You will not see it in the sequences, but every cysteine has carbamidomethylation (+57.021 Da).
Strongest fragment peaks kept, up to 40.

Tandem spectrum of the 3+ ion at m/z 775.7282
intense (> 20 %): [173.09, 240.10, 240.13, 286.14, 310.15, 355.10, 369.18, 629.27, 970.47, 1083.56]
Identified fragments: 173.09 (y2), 629.27 (y6), 369.18 (b4-18), 970.47 (y9), 286.14 (b3), 1083.56 (y10), 310.15 (y3)
First choice: GDLTLEQLDEKLDLLSMTHPG
Confidence: 0.90
Close rivals: none
Chemical formula: C100H165N25O36S | Theoretical neutral mass: 2324.1570 Da | Intensity explained: 80% | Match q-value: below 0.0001 | Neutral mass: 2324.163 Da | Order not fixed by the main ion series: G1-L3, T4-K11, D13-L15, S16-T18, P20-G21

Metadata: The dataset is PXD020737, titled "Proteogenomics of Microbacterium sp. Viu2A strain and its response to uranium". Derived from Microbacterium sp. Conditions of this sample: strain: Viu2A. Protein digestion was performed with trypsin. Mass spectrometer: Q Exactive HF.